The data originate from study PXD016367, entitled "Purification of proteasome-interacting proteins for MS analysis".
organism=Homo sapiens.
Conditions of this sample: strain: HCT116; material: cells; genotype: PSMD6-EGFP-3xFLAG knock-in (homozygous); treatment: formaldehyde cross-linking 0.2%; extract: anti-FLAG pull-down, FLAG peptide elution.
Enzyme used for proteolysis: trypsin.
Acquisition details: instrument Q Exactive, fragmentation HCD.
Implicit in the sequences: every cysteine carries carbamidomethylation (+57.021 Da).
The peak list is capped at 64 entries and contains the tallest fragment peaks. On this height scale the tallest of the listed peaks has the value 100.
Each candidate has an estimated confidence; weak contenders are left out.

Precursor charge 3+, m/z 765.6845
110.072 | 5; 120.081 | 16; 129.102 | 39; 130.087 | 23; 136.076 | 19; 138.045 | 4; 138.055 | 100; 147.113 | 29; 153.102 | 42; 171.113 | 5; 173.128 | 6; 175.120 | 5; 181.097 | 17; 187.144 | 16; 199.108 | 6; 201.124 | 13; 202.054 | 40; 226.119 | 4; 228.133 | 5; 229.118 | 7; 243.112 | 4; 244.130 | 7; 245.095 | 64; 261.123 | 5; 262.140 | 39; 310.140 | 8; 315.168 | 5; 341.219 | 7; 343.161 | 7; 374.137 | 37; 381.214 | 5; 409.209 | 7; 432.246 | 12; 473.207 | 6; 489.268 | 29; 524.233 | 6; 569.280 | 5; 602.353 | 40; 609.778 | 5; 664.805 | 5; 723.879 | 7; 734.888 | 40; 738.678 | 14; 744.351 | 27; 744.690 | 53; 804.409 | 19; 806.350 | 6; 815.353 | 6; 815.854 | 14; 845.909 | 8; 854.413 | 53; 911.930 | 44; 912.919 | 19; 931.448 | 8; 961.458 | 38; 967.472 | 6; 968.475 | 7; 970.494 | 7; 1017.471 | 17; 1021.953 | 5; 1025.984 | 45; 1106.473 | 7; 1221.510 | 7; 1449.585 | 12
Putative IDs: {"[Delta:H(2)C(2)]-AM[Oxidation]EVDERPTEQYSDIGGLDK": "90%"}
Modified residues: an acetaldehyde adduct on the N-terminus and oxidation on M2 | Calculated mass: 2294.0373 Da | Precursor mass error: -2.4 ppm | Cleavages seen: 11 of 19 | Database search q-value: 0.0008 | Protein's organism: Homo sapiens | Neutral mass: 2294.032 Da
Ions assigned:
* 147.113 = y1
* 262.140 = y2
* 432.246 = y4
* 489.268 = y5
* 602.353 = y6
* 804.409 = y8
* 967.472 = y9
* 854.413 = y15 2+
* 911.930 = y16 2+
* 961.458 = y17 2+
* 1025.984 = y18 2+
* 245.095 = b2
* 374.137 = b3
* 473.207 = b4
* 1017.471 = b18 2+
* 129.102 = y1-H2O
* 130.087 = y1-NH3
* 244.130 = y2-H2O
* 845.909 = y15-NH3 2+
* 181.097 = b2-CH4SO
* 310.140 = b3-CH4SO
* 409.209 = b4-CH4SO
* 524.233 = b5-CH4SO
* 744.351 = parent-CH4SO 3+
* 171.113 = int. IG
* 199.108 = int. PT
* 201.124 = int. EV-CO
* 228.133 = int. IGG
* 229.118 = int. EV
* 341.219 = int. IGGL
* 343.161 = int. DIGG
* 136.076 = immonium Y
* 744.690 = parent-CH4SO 3+ iso1